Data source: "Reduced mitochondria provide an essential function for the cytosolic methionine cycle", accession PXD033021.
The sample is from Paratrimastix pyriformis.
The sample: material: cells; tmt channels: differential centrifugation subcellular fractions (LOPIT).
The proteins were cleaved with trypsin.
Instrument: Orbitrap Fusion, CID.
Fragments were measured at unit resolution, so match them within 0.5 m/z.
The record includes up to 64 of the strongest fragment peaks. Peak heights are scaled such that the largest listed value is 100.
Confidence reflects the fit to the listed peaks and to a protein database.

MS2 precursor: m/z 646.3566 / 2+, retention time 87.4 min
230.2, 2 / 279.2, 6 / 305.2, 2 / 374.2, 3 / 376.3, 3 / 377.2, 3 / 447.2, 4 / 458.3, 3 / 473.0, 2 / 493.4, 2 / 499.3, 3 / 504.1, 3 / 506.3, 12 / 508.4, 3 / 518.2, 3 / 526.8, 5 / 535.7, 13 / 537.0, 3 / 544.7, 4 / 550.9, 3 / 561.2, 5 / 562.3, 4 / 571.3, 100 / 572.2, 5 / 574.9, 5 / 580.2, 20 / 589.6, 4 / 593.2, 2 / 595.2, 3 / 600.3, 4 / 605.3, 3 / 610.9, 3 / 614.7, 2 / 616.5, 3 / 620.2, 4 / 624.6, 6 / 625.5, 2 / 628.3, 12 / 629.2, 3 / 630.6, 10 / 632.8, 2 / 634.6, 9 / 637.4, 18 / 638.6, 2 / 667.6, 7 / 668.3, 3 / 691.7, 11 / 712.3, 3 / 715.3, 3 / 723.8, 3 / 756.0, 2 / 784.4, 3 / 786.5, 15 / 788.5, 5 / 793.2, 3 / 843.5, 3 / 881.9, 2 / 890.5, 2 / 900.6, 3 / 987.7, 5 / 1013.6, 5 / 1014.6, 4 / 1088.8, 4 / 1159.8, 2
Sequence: [TMT6plex]-VGITSVGGSTAN (secure)
Molecular formula: C51[13C]4H95N14[15N]O20
From protein: Non-specific serine/threonine protein kinase (PAPYR_10880, A0ABQ8UAS8)
Organism: Paratrimastix pyriformis
Precursor neutral mass: 1290.699 Da
Cleavage: one end was not made by the enzyme
Ions assigned: 305.2 (y3) | 506.3 (y6) | 605.3 (y7) | 793.2 (y9) | 499.3 (b3) | 600.3 (b4) | 786.5 (b6) | 843.5 (b7) | 900.6 (b8) | 987.7 (b9) | 1088.8 (b10) | 1159.8 (b11) | 374.2 (y4-H2O) | 637.4 (precursor-H2O++)